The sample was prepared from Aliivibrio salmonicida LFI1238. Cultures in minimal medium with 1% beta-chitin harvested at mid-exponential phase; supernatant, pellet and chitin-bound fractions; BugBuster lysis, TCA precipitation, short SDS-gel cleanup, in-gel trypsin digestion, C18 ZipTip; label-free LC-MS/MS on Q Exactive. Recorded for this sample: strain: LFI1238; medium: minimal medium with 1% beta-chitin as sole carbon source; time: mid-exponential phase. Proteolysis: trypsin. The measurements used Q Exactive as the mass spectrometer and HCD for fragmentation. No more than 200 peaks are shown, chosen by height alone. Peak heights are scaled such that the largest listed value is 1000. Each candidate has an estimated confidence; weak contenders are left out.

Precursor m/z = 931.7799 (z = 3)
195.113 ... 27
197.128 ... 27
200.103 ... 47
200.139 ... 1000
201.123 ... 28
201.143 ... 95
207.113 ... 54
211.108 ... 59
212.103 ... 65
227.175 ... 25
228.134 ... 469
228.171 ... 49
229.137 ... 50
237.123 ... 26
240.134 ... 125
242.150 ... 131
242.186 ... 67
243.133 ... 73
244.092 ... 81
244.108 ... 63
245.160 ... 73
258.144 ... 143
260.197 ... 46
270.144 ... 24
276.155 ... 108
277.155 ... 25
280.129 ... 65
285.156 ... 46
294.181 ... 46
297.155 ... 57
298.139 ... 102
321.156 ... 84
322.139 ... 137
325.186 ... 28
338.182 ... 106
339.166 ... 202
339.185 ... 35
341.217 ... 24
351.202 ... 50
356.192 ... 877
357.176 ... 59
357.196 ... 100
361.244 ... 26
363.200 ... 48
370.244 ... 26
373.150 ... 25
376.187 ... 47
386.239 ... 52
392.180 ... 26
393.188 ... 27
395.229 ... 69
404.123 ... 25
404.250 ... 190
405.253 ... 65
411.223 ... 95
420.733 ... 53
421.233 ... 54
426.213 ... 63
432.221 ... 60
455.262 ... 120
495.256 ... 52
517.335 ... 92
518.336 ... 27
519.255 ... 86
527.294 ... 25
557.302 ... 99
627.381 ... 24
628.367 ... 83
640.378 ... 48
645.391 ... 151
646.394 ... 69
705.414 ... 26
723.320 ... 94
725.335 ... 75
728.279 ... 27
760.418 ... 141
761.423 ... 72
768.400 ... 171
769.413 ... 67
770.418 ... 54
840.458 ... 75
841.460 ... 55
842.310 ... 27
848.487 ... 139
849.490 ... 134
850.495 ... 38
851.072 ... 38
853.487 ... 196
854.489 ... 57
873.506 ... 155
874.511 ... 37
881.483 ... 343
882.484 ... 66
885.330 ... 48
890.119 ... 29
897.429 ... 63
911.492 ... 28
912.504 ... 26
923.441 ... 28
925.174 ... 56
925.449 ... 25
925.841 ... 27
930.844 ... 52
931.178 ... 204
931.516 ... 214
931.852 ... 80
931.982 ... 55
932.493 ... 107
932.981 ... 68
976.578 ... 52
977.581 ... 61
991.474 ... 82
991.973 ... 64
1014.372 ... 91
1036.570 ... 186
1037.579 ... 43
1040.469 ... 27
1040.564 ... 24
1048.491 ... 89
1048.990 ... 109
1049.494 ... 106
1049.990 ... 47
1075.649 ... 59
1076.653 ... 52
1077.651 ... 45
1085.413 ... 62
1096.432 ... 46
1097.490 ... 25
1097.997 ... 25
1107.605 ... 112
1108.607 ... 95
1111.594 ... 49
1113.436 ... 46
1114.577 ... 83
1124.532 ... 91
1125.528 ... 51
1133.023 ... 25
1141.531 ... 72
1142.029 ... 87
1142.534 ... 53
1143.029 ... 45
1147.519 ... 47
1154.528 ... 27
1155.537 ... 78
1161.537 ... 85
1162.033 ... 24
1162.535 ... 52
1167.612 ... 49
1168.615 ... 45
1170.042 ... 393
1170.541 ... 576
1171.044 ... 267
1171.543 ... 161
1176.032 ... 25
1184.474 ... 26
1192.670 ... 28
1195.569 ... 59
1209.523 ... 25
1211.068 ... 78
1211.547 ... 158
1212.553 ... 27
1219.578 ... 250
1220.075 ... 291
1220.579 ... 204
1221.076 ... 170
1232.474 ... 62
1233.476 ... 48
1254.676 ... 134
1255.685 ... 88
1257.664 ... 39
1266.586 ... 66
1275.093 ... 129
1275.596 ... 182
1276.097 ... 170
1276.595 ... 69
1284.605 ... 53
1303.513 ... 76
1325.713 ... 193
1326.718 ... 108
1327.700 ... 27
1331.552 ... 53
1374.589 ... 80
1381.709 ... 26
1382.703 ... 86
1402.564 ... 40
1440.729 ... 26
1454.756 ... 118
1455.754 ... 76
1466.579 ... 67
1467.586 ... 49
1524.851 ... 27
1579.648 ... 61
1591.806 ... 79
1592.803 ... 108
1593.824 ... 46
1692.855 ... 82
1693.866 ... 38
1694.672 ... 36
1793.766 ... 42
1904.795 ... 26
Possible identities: {"NLQVGWNC[Carbamidomethyl]ETHEAFAYLDQLKEK": "99%"}
Modified residues: carbamidomethylation on C8 | Calculated mass: 2792.3228 Da | Precursor error: -1.8 ppm | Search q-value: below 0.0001 | Protein: Trimethylamine-N-oxide reductase (torA, B6ES41) | Position in protein: 223-245 | Species: Aliivibrio salmonicida | Neutral mass: 2792.318 Da | Stretches of unproven order: N1-L2, C8-E9, E22-K23
Explained peaks:
a2	200.139
a2 13C	201.143
b2-NH3	211.108
b2	228.134
b2 13C	229.137
int(LQ)	242.150
int(LK)	242.186
int(DQ)	244.092
int(GW)	244.108
y2-H2O	258.144
y2	276.155
int(YL)	277.155
int(QVG)	285.156
b3-H2O	338.182
b3-NH3	339.166
b3-H2O 13C	339.185
int(LQV)	341.217
b3	356.192
int(LDQ)	357.176
b3 13C	357.196
int(QLK)	370.244
y3-H2O	386.239
int(YLD)	392.180
int(NC[Carbamidomethyl]E)	404.123
y3	404.250
y3 13C	405.253
b4	455.262
b5-NH3	495.256
y4	517.335
y4 13C	518.336
y5-H2O	627.381
y5-NH3	628.367
y5	645.391
y5 13C	646.394
y6	760.418
y6 13C	761.423
y7	873.506
y7 13C	874.511
y16++	991.474
y16++ 13C	991.973
y8	1036.570
y8 13C	1037.579
y17++	1048.491
y17++ 13C	1048.990
y17++ 13C2	1049.494
y17++ 13C3	1049.990
y9	1107.605
y9 13C	1108.607
y18-NH3++	1133.023
y18++	1141.531
y18++ 13C	1142.029
y18++ 13C2	1142.534
y18++ 13C3	1143.029
y19-NH3++	1161.537
y19-NH3++ 13C	1162.033
y19-NH3++ 13C2	1162.535
y19++	1170.042
y19++ 13C	1170.541
y19++ 13C2	1171.044
y19++ 13C3	1171.543
y20-NH3++	1211.068
y20++	1219.578
y20++ 13C	1220.075
y20++ 13C2	1220.579
y20++ 13C3	1221.076
y10	1254.676
y10 13C	1255.685
y21-NH3++	1275.093
y21-NH3++ 13C	1275.596
y21-NH3++ 13C2	1276.097
y21-NH3++ 13C3	1276.595
y11	1325.713
y11 13C	1326.718
y12	1454.756
y12 13C	1455.754
y13	1591.806
y13 13C	1592.803
y14	1692.855
y14 13C	1693.866